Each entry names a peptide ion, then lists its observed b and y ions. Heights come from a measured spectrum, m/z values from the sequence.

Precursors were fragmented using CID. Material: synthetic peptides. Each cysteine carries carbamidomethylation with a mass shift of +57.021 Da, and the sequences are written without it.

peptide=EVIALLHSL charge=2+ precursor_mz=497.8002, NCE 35
219.134,7 y2;229.118,12 b2;235.142,1 y4^2;291.684,1 y5^2;327.203,1 y6^2;342.202,5 b3;356.193,27 y3;383.745,25 y7^2;388.737,1 b7^2;413.239,6 b4;
432.253,3 b8^2;433.279,1 y8^2;469.277,100 y4;526.324,9 b5;582.361,67 y5;639.408,7 b6;653.398,40 y6;766.482,26 y7;776.466,7 b7;863.499,2 b8;
865.551,1 y8

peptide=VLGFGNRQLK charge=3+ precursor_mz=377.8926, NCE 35
147.113,1 y1;213.160,8 b2;270.181,1 b3;272.682,1 y4^2;358.214,1 y6^2;388.255,1 y3;417.250,1 b4;431.748,1 y7^2;436.741,1 b8^2;460.259,100 y8^2;
474.271,1 b5;493.283,1 b9^2;516.801,20 y9^2;544.357,1 y4;658.399,1 y5;862.489,1 y7;872.474,1 b8

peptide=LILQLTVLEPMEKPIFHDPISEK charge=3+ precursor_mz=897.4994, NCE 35
340.259,5 b3;363.187,4 y3;413.209,2 y7^2;468.318,11 b4;476.271,1 y4;486.743,6 y8^2;543.285,1 y9^2;573.324,40 y5;581.402,11 b5;591.811,8 y10^2;
655.859,13 y11^2;682.450,5 b6;688.351,6 y6;720.380,2 y12^2;754.941,2 b13^2;781.518,15 b7;803.468,2 b14^2;825.410,12 y7;834.427,100 y14^2;860.010,10 b15^2;
933.544,2 b16^2;972.479,8 y8;1023.645,10 b9;1085.563,2 y9;1108.113,1 b19^2;1120.698,2 b10;1164.655,2 b20^2;1182.615,22 y10;1251.738,1 b11;1272.693,4 b22^2;
1289.203,1 y22^2;1310.710,3 y11;1380.781,3 b12;1439.753,1 y12;1508.876,1 b13;1570.793,1 y13;1605.928,1 b14;1667.846,3 y14;1719.012,1 b15;1866.081,1 b16

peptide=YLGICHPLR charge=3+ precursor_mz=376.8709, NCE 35
175.119,1 y1;193.132,1 y3^2;261.661,1 y4^2;277.155,10 b2;288.203,1 y2;334.176,1 b3;341.676,3 y5^2;372.679,1 b6^2;385.256,1 y3;398.218,1 y6^2;
421.205,1 b7^2;426.729,100 y7^2;447.260,1 b4;477.747,1 b8^2;483.271,5 y8^2;522.315,1 y4;607.291,1 b5;682.345,1 y5;744.350,1 b6

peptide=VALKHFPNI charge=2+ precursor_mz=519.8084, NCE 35
171.113,12 b2;246.145,10 y2;275.179,1 b5^2;284.197,5 b3;314.166,1 y5^2;343.198,75 y3;348.713,1 b6^2;378.214,13 y6^2;397.240,8 b7^2;412.292,8 b4;
434.756,98 y7^2;470.274,78 y8^2;490.266,35 y4;549.351,6 b5;627.325,15 y5;696.419,100 b6;755.420,28 y6;793.472,8 b7;868.504,29 y7;907.515,4 b8;
939.541,4 y8

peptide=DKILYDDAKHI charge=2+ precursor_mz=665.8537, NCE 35
244.129,15 b2;269.161,46 y2;292.164,1 y5^2;357.213,42 b3;397.256,4 y3;432.211,6 b7^2;467.729,1 b8^2;468.293,15 y4;470.297,34 b4;531.777,1 b9^2;
544.293,20 y9^2;583.320,30 y5;600.306,68 b10^2;608.340,58 y10^2;633.361,28 b5;698.347,25 y6;748.388,32 b6;861.410,81 y7;863.415,27 b7;934.452,12 b8;
974.494,100 y8;1062.547,66 b9;1087.578,46 y9;1199.605,1 b10

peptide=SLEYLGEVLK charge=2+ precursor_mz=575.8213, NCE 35
201.123,25 b2;260.197,5 y2;273.168,1 y5^2;329.710,1 y6^2;330.166,18 b3;359.265,8 y3;411.242,1 y7^2;475.763,17 y8^2;488.308,11 y4;493.229,18 b4;
532.305,3 y9^2;545.329,85 y5;606.313,31 b5;658.413,37 y6;663.335,6 b6;792.377,5 b7;821.477,62 y7;891.446,6 b8;950.519,100 y8;1004.530,13 b9;
1063.603,1 y9

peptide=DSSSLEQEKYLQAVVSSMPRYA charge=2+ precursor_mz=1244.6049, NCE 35
377.130,1 b4;409.219,2 y3;490.214,3 b5;506.272,24 y4;619.257,3 b6;637.313,13 y5;661.350,1 y12^2;724.345,16 y6;740.352,3 b13^2;747.316,3 b7;
806.929,2 y14^2;811.377,76 y7;839.420,1 b15^2;871.451,2 y15^2;876.358,10 b8;910.445,69 y8;935.480,7 y16^2;991.972,6 b18^2;1000.001,10 y17^2;1004.453,6 b9;
1009.514,43 y9;1040.499,1 b19^2;1056.543,7 y18^2;1080.551,59 y10;1100.059,6 y19^2;1118.549,11 b20^2;1143.575,11 y20^2;1167.516,25 b10;1187.091,100 y21^2;1200.081,6 b21^2;
1208.609,59 y11;1280.600,13 b11;1321.693,63 y12;1408.659,10 b12;1479.696,6 b13;1484.757,69 y13;1578.765,11 b14;1612.852,31 y14;1677.833,15 b15;1741.894,14 y15;
1764.865,3 b16;1851.897,2 b17;1869.953,7 y16;1982.938,6 b18;1998.995,5 y17

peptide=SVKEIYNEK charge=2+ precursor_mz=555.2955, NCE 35
187.108,2 b2;276.155,3 y2;277.134,1 y4^2;279.168,1 b5^2;315.203,2 b3;333.676,1 y5^2;360.700,1 b6^2;390.198,7 y3;398.198,1 y6^2;417.721,1 b7^2;
444.245,13 b4;462.245,100 y7^2;482.243,1 b8^2;511.779,4 y8^2;557.329,1 b5;666.346,28 y5;720.393,3 b6;795.388,48 y6;834.436,1 b7;923.483,22 y7;
963.478,3 b8;1022.552,1 y8

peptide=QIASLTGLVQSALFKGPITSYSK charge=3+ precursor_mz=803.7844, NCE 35
234.145,1 y2;242.150,1 b2;293.148,1 y5^2;313.187,2 b3;397.208,1 y3;398.216,1 y7^2;400.219,1 b4;426.727,1 y8^2;484.240,2 y4;490.774,2 y9^2;
513.303,1 b5;564.308,4 y10^2;585.288,3 y5;614.351,2 b6;620.850,6 y11^2;656.369,2 y12^2;671.372,2 b7;698.372,1 y6;699.885,6 y13^2;763.914,6 y14^2;
779.454,1 b15^2;784.456,1 b8;795.425,6 y7;813.448,13 y15^2;852.446,19 y8;856.491,1 b17^2;869.991,9 y16^2;898.501,76 y17^2;949.025,100 y18^2;963.557,1 b19^2;
980.541,4 y9;1005.567,35 y19^2;1007.073,2 b20^2;1049.083,30 y20^2;1084.602,96 y21^2;1098.615,1 b11;1127.609,3 y10;1141.144,2 y22^2;1169.652,1 b12;1240.694,2 y11;
1282.737,1 b13;1311.731,1 y12;1398.763,1 y13;1429.805,1 b14;1526.821,1 y14;1625.890,1 y15

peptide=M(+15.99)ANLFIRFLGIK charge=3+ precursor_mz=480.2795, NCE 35
147.113,2 y1;159.113,1 y3^2;215.655,1 y4^2;219.080,7 b2;260.197,1 y2;289.189,1 y5^2;317.218,11 y3;333.123,4 b3;367.240,30 y6^2;423.782,37 y7^2;
430.302,5 y4;431.734,4 b7^2;446.207,5 b4;497.316,33 y8^2;505.268,2 b8^2;553.858,26 y9^2;561.810,1 b9^2;577.371,5 y5;590.321,4 b10^2;593.275,2 b5;
610.879,100 y10^2;646.398,52 y11^2;646.863,52 b11^2;706.359,1 b6;733.472,2 y6;846.556,1 y7;862.460,1 b7;993.624,1 y8;1009.529,1 b8;1122.613,1 b9;
1179.634,1 b10

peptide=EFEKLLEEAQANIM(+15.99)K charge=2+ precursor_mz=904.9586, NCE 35
277.118,1 b2;294.148,12 y2;396.208,1 y7^2;406.161,8 b3;407.232,11 y3;445.237,1 b7^2;521.275,27 y4;525.250,1 y9^2;534.256,10 b4;592.312,34 y5;
609.306,2 b10^2;638.334,2 y11^2;647.340,26 b5;701.846,1 b12^2;702.382,35 y12^2;720.371,29 y6;758.388,17 b13^2;760.424,39 b6;766.903,12 y13^2;791.408,52 y7;
831.906,7 b14^2;840.437,24 y14^2;889.467,36 b7;920.451,53 y8;1018.509,20 b8;1049.493,88 y9;1089.546,25 b9;1162.577,100 y10;1217.605,25 b10;1275.661,58 y11;
1288.642,30 b11;1402.685,13 b12;1403.756,7 y12;1515.769,21 b13;1532.799,2 y13;1662.804,7 b14

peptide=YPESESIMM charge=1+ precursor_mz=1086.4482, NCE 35
390.166,14 b3;394.183,5 y3;477.198,15 b4;481.215,1 y4;606.241,32 b5;610.258,1 y5;693.273,46 b6;697.290,4 y6;806.357,100 b7;826.332,15 y7;
923.385,9 y8;937.397,84 b8

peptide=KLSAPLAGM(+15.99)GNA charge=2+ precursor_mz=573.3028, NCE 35
204.098,2 y2;242.186,6 b2;261.119,4 y3;305.700,1 b6^2;329.218,12 b3;341.218,1 b7^2;400.255,71 b4;408.155,4 y4;443.247,4 b9^2;465.176,49 y5;
471.758,4 b10^2;497.308,6 b5;528.779,63 b11^2;536.213,35 y6;610.392,47 b6;649.297,3 y7;681.429,70 b7;738.451,6 b8;746.350,100 y8;817.387,24 y9;
885.486,19 b9;904.419,10 y10;942.508,7 b10;1017.503,4 y11;1056.551,1 b11